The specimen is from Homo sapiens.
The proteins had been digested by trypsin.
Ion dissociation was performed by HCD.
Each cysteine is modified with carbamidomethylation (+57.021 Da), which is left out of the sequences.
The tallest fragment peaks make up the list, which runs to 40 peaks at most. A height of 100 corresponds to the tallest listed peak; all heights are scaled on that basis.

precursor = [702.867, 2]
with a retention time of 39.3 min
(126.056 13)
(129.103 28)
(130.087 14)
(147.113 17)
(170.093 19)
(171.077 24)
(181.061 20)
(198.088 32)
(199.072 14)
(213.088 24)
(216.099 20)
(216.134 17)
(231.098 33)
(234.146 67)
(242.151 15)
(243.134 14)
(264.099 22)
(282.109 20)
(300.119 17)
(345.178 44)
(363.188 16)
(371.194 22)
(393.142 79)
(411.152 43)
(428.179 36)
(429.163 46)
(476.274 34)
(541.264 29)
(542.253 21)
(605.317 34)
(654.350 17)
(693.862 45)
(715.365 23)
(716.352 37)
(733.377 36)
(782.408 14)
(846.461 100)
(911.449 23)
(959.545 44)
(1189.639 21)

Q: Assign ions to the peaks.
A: 147.113: y1+, 234.146: y2+, 363.188: y3+, 476.274: y4+, 605.317: y5+, 733.377: y6+, 846.461: y7+, 959.545: y8+, 1189.639: y10+, 216.099: b2+, 129.103: y1-H2O+, 130.087: y1-NH3+, 216.134: y2-H2O+, 345.178: y3-H2O+, 715.365: y6-H2O+, 716.352: y6-NH3+, 198.088: b2-H2O+, 199.072: b2-NH3+, 300.119: b3-NH3+, 428.179: b4-H2O+, 429.163: b4-NH3+, 541.264: b5-H2O+, 542.253: b5-NH3+, 654.350: b6-H2O+, 782.408: b7-H2O+, 911.449: b8-H2O+, 693.862: p-H2O++, 213.088: int(TE-H2O), 231.098: int(TE), 242.151: int(LQ), 243.134: int(EI), 371.194: int(LQE)

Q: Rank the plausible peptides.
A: QSTEILQELQ(+0.98)SK (prob. 0.99)